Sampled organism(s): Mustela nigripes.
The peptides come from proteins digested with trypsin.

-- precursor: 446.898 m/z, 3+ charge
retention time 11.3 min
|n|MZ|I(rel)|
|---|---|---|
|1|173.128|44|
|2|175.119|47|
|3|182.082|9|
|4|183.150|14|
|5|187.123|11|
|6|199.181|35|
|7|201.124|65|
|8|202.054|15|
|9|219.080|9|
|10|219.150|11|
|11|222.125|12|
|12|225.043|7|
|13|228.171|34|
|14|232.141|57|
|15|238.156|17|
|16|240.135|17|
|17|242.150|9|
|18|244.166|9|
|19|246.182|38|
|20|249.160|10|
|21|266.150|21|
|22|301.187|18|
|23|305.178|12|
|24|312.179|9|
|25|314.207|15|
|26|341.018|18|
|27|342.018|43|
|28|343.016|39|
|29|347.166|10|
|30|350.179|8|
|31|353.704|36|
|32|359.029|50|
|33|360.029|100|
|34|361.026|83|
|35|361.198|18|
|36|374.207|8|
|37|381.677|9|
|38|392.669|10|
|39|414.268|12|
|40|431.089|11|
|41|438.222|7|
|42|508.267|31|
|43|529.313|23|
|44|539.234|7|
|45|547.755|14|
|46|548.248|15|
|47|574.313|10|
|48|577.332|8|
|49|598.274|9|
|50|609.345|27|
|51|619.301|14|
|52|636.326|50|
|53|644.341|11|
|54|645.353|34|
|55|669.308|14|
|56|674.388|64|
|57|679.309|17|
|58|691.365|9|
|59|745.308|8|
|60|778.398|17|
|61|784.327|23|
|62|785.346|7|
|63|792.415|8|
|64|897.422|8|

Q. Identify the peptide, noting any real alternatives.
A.
1. LIQSLDANHDGR	near certain, 99%

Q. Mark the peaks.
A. 175.119 -> y1, 199.181 -> a2, 232.141 -> y2, 347.166 -> y3, 392.669 -> y7++, 547.755 -> y10-H2O++, 548.248 -> y10-NH3++, 598.274 -> y5, 669.308 -> y6, 784.327 -> y7, 897.422 -> y8

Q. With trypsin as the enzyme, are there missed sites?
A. No missed cleavages.